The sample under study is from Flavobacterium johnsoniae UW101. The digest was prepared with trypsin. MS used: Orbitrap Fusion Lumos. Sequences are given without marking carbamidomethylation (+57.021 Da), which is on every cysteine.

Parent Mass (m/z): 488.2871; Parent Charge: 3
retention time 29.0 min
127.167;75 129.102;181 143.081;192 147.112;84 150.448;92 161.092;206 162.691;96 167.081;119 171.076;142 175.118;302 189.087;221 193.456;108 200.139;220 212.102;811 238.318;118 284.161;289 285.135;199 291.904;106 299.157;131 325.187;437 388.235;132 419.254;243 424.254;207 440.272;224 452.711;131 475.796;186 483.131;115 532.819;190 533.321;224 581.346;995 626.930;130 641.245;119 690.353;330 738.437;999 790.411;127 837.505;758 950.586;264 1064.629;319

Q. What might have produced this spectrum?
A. STIPNLVGQIHKR
Assignment confidence: 99%
Next best: none close

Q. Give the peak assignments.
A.
- y1 +R, 175.118
- y3 +HK, 440.272
- y6 +GQI, 738.437
- y7 +V, 837.505
- y7++, 419.254
- y8 +L, 950.586
- y8++, 475.796
- y9 +N, 1064.629
- y9++, 532.819
- y10++ +P, 581.346
- b2 +ST, 189.087
- b2-H2O, 171.076
- b3-H2O, 284.161
- a2, 161.092
- internal-PN, 212.102
- internal-IPN, 325.187
- internal-PNLV, 424.254
- y9++ M+1, 533.321

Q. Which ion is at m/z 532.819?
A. Identity of m/z 532.819: y9++ - the last 9 residues (NLVGQIHKR), charge 2+.

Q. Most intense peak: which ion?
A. The ion y6 accounts for m/z 738.437: the last 6 residues (GQIHKR), charge 1+.

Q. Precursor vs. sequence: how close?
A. Taking 488.2878 as the calculated m/z, the error equals -1.5 ppm.

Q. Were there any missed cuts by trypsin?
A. 1 missed: after K12.